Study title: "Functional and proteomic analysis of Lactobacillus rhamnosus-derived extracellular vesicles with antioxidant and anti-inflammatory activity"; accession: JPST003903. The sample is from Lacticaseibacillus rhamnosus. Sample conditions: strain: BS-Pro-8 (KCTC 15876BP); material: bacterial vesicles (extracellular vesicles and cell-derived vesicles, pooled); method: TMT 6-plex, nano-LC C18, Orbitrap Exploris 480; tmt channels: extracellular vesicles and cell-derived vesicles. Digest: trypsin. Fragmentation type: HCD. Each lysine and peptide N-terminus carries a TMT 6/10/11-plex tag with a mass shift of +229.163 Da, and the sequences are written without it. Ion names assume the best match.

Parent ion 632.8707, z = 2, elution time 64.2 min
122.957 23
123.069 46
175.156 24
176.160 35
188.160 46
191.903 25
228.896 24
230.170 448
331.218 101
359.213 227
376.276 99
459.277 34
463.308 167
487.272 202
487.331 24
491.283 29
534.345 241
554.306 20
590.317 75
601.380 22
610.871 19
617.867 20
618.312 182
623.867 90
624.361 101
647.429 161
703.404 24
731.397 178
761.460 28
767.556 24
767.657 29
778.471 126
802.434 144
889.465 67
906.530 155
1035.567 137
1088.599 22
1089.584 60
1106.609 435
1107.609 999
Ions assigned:
mz,ion
376.28,y1
463.31,y2
534.35,y3
647.43,y4
778.47,y5
906.53,y6
359.21,b1
487.27,b2
618.31,b3
731.40,b4
802.43,b5
889.47,b6
331.22,a1
459.28,a2
590.32,a3
703.40,a4
623.87,prec-18^2+
624.36,prec-17^2+
230.17,whole tag
What it could be:
1. EQMLASK (99%)
Elemental formula: C49[13C]8H99N11[15N]2O16S
Explained intensity: 57%
Cleavages seen: 6 of 6
Neutral mass: 1263.727 Da